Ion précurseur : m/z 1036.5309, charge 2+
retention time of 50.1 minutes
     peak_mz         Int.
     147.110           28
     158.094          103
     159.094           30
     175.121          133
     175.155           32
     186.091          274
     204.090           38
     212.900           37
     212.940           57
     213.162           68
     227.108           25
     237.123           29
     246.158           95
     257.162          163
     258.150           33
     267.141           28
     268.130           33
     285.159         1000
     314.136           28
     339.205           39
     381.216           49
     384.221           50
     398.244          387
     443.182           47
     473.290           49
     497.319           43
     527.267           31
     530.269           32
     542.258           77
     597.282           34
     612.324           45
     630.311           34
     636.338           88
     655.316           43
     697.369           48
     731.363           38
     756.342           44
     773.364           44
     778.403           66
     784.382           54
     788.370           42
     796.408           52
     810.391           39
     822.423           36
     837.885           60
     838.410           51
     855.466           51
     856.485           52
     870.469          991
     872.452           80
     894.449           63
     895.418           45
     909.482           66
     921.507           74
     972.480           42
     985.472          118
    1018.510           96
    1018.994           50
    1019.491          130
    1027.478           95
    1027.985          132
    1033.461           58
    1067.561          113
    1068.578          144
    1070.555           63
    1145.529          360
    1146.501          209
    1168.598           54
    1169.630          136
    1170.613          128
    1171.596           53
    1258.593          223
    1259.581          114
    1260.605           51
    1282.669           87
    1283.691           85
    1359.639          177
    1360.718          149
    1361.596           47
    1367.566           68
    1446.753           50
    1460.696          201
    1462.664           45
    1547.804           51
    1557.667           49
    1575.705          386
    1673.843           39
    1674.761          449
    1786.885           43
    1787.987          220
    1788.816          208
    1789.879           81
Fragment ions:
175.121,y1 +R
246.158,y2 +A
473.290,y4 +NL
636.338,y5 +Y
870.469,y7 +PH
985.472,y8 +D
1145.529,y9 +C(cam)
1258.593,y10 +I
1359.639,y11 +T
1460.696,y12 +T
1575.705,y13 +D
788.370,y13²⁺
1674.761,y14 +V
837.885,y14²⁺
894.449,y15²⁺ +I
186.091,b2 +NA
285.159,b3 +V
398.244,b4 +I
497.319,b5 +V
612.324,b6 +D
267.141,b3-H2O
268.130,b3-NH3
381.216,b4-NH3
796.408,b8-H2O
158.094,a2
257.162,a3
1027.985,precursor-NH3²⁺
213.162,internal VI
ID: NAVIVDTTIC(cam)DPHYNLAR (confidence 0.99)
Elemental formula: C89H142N26O29S
Mass error: +15.2 ppm
Matched intensity: 58%
Cleavages seen: 14 of 17
Stretches of unproven order: N1-A2, P12-H13, N15-L16

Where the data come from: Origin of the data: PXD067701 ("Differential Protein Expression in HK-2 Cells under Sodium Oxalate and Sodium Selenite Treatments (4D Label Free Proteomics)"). Organism: Homo sapiens. Conditions of this sample: strain: HK-2; material: cells. The proteins were cleaved with trypsin. Acquired on Q Exactive with HCD.